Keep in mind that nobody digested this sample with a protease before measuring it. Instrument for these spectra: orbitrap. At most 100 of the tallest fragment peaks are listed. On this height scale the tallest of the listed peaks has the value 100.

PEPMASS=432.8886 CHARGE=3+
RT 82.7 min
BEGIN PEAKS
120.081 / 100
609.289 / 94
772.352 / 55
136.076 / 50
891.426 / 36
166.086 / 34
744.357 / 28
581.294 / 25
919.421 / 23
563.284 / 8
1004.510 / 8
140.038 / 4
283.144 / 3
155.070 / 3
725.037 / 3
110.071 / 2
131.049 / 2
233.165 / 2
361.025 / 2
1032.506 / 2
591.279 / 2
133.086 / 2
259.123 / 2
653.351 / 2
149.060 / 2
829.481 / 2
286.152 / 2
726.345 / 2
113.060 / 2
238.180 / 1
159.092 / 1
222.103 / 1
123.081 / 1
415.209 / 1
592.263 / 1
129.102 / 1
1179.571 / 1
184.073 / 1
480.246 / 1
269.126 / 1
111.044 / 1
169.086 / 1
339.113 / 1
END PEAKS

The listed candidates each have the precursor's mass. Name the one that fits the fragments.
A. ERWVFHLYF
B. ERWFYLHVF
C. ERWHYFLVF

Select C (ERWHYFLVF). b and y ions matched to peaks: 2 for A, 3 for B and 6 for C.

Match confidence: very high
Annotation: [(166.086, "y1"), (286.152, "b2"), (609.289, "b4"), (772.352, "b5"), (919.421, "b6"), (1032.506, "b7"), (269.126, "b2-17"), (591.279, "b4-18"), (592.263, "b4-17"), (581.294, "a4"), (744.357, "a5"), (891.426, "a6"), (1004.510, "a7"), (480.246, "RWH internal"), (110.071, "immonium H"), (120.081, "immonium F"), (136.076, "immonium Y"), (159.092, "immonium W")]